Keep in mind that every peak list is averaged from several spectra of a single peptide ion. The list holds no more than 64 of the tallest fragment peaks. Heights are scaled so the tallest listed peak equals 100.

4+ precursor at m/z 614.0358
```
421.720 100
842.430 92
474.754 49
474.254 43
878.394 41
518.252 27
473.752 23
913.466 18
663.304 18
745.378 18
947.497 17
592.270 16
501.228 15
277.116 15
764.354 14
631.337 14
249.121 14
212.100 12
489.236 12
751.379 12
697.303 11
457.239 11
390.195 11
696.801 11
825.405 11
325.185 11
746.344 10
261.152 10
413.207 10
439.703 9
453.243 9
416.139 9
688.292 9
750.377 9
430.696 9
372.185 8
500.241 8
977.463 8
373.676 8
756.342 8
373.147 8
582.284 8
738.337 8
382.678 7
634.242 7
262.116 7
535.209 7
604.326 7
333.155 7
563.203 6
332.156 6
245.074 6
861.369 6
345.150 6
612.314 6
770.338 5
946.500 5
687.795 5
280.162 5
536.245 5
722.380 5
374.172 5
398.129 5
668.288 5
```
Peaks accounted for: 261.152 [y2 +NK]; 390.195 [y3 +E]; 518.252 [y4 +Q]; 631.337 [y5 +I]; 745.378 [y6 +N]; 842.430 [y7 +P]; 421.720 [y7 2+]; 913.466 [y8 +A]; 457.239 [y8 2+]; 738.337 [y14 2+]; 592.270 [b5]; 663.304 [b6 +A]; 332.156 [b6 2+]; 764.354 [b7 +T]; 382.678 [b7 2+]; 372.185 [y3-H2O]; 500.241 [y4-H2O]; 501.228 [y4-NH3]; 825.405 [y7-NH3]; 413.207 [y7-NH3 2+]; 746.344 [b7-H2O]; 373.676 [b7-H2O 2+]; 861.369 [b8-H2O]; 688.292 [b14-H2O 2+]; 212.100 [int PN]; 245.074 [int DE]; 262.116 [int GGF]; 325.185 [int PNI]; 333.155 [int GGFA]; 453.243 [int PNIQ]; 582.284 [int PNIQE]; 374.172 [b7-H2O 2+ isotope]
Peptide: KYGQDATN[Deamidated]VGDEGGFAPNIQENK - high
Modified residues: deamidation on N8 | Monoisotopic mass: 2452.1143 Da | Intensity explained: 57% | Backbone bonds with an ion: 11 of 22

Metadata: Sample source (organism): Zea mays. The fragments were produced by CID.